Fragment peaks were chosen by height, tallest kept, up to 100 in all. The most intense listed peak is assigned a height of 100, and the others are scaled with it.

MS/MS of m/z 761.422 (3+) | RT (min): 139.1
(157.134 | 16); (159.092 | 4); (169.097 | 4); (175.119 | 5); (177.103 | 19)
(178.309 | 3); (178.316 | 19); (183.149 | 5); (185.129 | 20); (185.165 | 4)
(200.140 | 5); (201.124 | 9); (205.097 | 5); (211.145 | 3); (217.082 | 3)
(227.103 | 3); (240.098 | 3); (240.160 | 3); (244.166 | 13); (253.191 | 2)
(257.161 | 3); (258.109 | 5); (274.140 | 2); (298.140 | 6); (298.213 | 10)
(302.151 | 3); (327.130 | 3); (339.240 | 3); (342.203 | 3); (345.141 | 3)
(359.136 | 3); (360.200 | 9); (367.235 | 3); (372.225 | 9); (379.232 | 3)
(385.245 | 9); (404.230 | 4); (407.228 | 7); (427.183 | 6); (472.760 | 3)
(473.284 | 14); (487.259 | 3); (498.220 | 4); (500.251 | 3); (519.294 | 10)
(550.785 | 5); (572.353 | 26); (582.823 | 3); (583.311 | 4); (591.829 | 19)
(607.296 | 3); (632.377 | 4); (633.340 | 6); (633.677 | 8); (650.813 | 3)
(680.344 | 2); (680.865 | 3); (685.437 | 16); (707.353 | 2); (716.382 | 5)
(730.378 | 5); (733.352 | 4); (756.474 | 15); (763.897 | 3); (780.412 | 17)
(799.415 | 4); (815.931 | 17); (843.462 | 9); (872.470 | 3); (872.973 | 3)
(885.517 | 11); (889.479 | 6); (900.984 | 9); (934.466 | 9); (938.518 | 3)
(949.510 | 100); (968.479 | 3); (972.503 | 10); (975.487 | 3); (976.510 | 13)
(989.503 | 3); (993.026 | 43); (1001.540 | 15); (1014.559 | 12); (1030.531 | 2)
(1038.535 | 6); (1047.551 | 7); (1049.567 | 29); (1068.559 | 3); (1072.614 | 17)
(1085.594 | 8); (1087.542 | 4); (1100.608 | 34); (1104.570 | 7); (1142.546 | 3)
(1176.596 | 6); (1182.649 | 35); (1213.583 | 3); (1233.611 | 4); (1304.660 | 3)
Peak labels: no assignments
Potential peptides: unidentified

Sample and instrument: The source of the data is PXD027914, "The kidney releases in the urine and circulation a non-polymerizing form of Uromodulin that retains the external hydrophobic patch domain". Species: Homo sapiens. Sample details: method: Orbitrap Fusion Lumos, trypsin digest, EThcD. Digestion protease: trypsin. Note that fragmentation was by HCD.